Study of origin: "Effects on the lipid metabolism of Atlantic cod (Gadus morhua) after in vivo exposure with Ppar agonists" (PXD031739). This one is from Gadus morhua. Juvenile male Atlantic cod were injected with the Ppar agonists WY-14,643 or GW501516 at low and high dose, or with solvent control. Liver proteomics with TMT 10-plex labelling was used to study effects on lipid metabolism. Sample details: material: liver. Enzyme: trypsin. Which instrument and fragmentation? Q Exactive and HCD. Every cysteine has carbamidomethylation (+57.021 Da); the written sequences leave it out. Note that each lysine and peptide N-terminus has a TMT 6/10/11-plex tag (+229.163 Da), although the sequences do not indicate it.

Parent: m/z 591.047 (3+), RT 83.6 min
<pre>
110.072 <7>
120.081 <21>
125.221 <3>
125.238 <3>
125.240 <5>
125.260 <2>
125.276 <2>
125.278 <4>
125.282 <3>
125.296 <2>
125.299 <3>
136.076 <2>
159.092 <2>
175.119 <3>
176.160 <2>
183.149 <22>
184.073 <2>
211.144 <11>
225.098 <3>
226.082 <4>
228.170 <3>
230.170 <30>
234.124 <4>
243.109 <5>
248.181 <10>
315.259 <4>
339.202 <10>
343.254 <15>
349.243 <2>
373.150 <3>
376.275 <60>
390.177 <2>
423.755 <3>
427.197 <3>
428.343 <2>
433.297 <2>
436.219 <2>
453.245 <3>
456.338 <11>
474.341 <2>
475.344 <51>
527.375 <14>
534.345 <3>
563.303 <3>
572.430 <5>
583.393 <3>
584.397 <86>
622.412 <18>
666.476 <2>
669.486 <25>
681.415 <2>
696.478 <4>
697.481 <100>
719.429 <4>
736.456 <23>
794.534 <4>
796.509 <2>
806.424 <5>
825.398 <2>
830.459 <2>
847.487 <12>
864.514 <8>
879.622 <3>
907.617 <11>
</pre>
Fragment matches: y1 +K 376.275, y2 +V 475.344, y3 +F 622.412, y4 +N 736.456, y5 +Q 864.514, b1 +L 343.254, b2 +L 456.338, b3 +A 527.375, b4 +G 584.397, b5 +L 697.481, b6 +P 794.534, b7 +I 907.617, y4-NH3 719.429, y5-NH3 847.487, a1 315.259, a2 428.343, a5 669.486, a7 879.622, LP-CO internal 183.149, LP internal 211.144, QN internal 243.109, PIQ internal 339.202, QNF internal 390.177, PIQN internal 453.245, Imm-F 120.081, intact tag 230.170
What it could be:
- LLAGLPIQNFVK | confident, 99%
Modifications: only the fixed ones | Share of listed intensity explained: 83% | Bond coverage: 11 of 11 | Protein match: Extracellular matrix protein 1b (A0A8C4Z954) | Species: Gadus morhua | Order not shown by the fragments: none